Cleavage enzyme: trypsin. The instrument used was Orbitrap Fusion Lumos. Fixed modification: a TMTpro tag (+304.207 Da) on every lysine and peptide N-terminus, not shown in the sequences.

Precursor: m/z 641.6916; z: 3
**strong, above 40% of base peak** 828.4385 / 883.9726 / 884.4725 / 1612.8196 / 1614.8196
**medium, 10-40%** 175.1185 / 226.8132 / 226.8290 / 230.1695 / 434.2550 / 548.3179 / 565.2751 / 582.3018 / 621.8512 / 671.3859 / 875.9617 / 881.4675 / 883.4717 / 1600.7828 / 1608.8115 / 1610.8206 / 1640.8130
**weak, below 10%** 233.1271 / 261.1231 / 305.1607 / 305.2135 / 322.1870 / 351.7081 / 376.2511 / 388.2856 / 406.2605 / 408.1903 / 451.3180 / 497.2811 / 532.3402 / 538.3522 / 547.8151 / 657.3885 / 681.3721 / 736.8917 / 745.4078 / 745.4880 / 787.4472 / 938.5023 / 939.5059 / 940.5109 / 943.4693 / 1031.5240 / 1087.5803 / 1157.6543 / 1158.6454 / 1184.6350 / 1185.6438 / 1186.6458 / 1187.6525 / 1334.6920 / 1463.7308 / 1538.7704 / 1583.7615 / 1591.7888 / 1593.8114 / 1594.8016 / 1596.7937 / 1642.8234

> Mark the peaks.
ion	m/z
y1 +R	175.1185
y2 +F	322.1870
y4 +PY	582.3018
y5 +V	681.3721
y6 +F	828.4385
y7 +D	943.4693
y9(2+) +NK	745.4078
b1 +E	434.2550
b4(2+) +NKD	548.3179
b5(2+) +F	621.8512
b6(2+) +V	671.3859
y2-NH3	305.1607
y4-NH3	565.2751
y9-NH3(2+)	736.8917
a1	406.2605
internal PYF	408.1903
whole tag	305.2135

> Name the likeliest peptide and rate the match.
ENKDFVPYFR (0.99)

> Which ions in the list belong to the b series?
b1, b4, b5 and b6.

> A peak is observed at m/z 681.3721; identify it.
Peak at m/z 681.3721, assigned y5: the last 5 residues (VPYFR), charge 1+.

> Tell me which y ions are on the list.
y1, y2, y4, y5, y6, y7 and y9.